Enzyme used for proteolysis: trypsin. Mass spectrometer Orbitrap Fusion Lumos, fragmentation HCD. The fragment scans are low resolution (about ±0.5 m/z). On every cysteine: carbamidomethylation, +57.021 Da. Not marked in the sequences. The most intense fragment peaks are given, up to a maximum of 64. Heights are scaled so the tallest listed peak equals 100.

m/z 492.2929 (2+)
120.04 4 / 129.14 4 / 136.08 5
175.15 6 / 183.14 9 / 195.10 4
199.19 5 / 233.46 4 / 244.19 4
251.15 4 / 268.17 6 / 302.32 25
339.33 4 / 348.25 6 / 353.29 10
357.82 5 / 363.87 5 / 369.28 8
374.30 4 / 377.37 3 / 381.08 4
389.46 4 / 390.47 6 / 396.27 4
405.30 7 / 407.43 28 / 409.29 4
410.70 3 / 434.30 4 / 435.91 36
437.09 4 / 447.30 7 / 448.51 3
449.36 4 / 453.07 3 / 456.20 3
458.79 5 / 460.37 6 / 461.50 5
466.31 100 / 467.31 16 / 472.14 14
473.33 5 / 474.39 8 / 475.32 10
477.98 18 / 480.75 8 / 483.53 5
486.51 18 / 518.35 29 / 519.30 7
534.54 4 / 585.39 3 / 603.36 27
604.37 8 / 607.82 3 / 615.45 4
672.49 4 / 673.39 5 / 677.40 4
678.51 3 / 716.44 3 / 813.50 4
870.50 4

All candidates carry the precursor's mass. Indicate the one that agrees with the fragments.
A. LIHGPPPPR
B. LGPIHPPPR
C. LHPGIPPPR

B. Matched b and y fragment ions: 10 for A, 16 for B and 11 for C.

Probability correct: 0.99
Interpreted peaks:
y1: 175.15
b3: 268.17
y5(2+): 302.32
a4: 353.29
y3: 369.28
y7(2+): 407.43
y8(2+): 435.91
y4-NH3: 449.36
y4: 466.31
y4 isotope: 467.31
b5: 518.35
b5 isotope: 519.30
y5-H2O: 585.39
y5: 603.36
y5 isotope: 604.37
b6: 615.45
y6: 716.44
y7: 813.50
y8: 870.50